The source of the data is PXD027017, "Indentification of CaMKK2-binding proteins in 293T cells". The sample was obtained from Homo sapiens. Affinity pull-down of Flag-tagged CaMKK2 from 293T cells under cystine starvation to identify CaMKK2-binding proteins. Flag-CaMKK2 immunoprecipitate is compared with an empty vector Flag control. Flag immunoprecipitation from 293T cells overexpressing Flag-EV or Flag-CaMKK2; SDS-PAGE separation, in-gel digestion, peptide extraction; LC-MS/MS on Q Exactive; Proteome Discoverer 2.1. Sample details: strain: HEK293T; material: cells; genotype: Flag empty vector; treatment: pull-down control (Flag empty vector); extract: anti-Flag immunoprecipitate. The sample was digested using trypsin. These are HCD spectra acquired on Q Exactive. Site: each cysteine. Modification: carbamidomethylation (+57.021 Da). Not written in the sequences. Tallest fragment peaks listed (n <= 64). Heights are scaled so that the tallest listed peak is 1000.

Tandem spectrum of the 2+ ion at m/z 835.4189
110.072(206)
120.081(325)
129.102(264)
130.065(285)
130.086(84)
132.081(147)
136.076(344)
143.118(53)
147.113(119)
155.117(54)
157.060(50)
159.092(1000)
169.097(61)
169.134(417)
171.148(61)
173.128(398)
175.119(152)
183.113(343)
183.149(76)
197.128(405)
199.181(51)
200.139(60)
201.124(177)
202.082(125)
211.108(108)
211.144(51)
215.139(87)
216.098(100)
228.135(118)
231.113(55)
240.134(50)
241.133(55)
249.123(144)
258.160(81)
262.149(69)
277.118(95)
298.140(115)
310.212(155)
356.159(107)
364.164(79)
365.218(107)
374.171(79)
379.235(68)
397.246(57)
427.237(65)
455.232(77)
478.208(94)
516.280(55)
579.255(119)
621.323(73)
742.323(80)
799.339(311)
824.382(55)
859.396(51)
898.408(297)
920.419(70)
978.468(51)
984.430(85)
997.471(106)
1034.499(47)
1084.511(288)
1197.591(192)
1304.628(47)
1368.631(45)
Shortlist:
#1 EFPVISVVGYTNCGK | 0.99
Explained intensity: 37%
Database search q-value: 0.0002
Neutral mass: 1668.823 Da
Residues the ladder does not order: E1-F2, C13-G14
Labelled peaks: [(120.081, "imm. F"), (129.102, "y1-H2O"), (130.086, "y1-NH3"), (136.076, "imm. Y"), (147.113, "y1"), (249.123, "a2"), (277.118, "b2"), (310.212, "int. PVI"), (356.159, "b3-H2O"), (364.164, "y3"), (374.171, "b3"), (397.246, "int. PVIS"), (455.232, "b4-H2O"), (478.208, "y4"), (579.255, "y5"), (742.323, "y6"), (799.339, "y7"), (898.408, "y8"), (997.471, "y9"), (1084.511, "y10"), (1197.591, "y11")]